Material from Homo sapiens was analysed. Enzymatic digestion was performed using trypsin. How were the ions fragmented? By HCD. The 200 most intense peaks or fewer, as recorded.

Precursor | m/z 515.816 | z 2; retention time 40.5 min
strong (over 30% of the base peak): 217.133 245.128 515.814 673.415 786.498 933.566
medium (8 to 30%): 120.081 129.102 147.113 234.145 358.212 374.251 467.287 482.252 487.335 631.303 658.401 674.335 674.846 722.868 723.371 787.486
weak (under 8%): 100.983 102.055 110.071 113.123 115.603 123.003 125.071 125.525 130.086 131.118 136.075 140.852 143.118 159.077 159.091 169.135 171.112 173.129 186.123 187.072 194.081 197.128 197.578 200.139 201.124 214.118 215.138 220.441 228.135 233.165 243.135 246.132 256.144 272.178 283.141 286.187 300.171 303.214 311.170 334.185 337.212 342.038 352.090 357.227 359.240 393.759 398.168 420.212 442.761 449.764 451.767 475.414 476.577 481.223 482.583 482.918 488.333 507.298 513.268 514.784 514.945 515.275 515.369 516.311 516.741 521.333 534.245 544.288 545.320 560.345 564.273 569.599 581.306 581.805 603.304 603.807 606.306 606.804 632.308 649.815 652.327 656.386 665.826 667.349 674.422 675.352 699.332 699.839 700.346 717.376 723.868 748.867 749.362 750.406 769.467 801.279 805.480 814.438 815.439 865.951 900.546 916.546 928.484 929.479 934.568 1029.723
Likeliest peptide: PFLWLARK
Confidence in the match: 0.99
Elemental formula: C52H79N13O9
Monoisotopic mass: 1029.6124 Da
Intensity explained: 66%
Bonds covered: 7 of 7
Source protein: GTP-binding nuclear protein Ran (RAN, P62826)
Location: 160-167
Neutral mass: 1029.617 Da
Residues the ladder does not order: none
Fragment annotation: 147.113 y1+, 303.214 y2+, 374.251 y3+, 487.335 y4+, 673.415 y5+, 337.212 y5++, 786.498 y6+, 933.566 y7+, 467.287 y7++, 245.128 b2+, 358.212 b3+, 544.288 b4+, 442.761 b7++, 129.102 y1-H2O+, 130.086 y1-NH3+, 286.187 y2-NH3+, 357.227 y3-NH3+, 656.386 y5-NH3+, 769.467 y6-NH3+, 916.546 y7-NH3+, 217.133 a2+, 507.298 p-NH3++, 515.814 p++, 272.178 LW-CO internal, 300.171 LW internal, 120.081 imm. F, 159.091 imm. W, 246.132 b2+ M+1, 516.311 p++ M+1, 674.422 y5+ M+1, 934.568 y7+ M+1